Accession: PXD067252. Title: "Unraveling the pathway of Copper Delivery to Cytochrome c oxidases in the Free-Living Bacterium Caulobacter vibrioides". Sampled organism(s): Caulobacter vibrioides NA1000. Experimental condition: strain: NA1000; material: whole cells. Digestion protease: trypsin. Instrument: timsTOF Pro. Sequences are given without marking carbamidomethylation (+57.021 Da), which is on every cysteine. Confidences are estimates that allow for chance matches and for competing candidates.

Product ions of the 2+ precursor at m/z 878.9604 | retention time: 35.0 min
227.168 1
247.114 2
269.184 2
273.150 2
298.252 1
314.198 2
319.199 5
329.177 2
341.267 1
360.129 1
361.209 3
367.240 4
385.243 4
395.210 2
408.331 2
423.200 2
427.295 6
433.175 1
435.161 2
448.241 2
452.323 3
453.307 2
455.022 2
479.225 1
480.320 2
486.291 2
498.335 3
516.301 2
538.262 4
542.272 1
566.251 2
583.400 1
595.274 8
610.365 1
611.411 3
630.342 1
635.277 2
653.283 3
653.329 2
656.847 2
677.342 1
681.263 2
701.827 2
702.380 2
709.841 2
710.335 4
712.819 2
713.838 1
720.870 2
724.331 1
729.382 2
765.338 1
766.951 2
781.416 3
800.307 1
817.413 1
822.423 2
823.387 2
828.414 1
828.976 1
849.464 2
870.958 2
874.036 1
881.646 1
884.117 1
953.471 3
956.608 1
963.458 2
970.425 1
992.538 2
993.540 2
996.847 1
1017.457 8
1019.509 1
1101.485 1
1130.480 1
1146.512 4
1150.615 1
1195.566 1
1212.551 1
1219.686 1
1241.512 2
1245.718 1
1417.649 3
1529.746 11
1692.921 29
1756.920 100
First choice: IIISAIEHDAVM[+15.9949]ETAK
Posterior probability: 99%
Monoisotopic mass: 1755.9077 Da
Matched intensity: 48%
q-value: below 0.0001
Protein match: Cysteine desulfurase (CCNA_01941, A0A0H3CAQ6)
Location: 93-108
Organism: Caulobacter vibrioides
Precursor neutral mass: 1755.906 Da
Residues whose order the peaks leave open: H8-D9, A10-V11, T14-K16
Identified fragments: 319.20: y3, 427.30: b4, 448.24: y4, 480.32: b5-H2O, 498.34: b5, 595.27: y5, 611.41: b6, 822.42: y15++, 953.47: y9-CH4SO, 992.54: b9, 993.54: b9 M+1, 1017.46: y9, 1146.51: y10, 1417.65: y13, 1756.92: precursor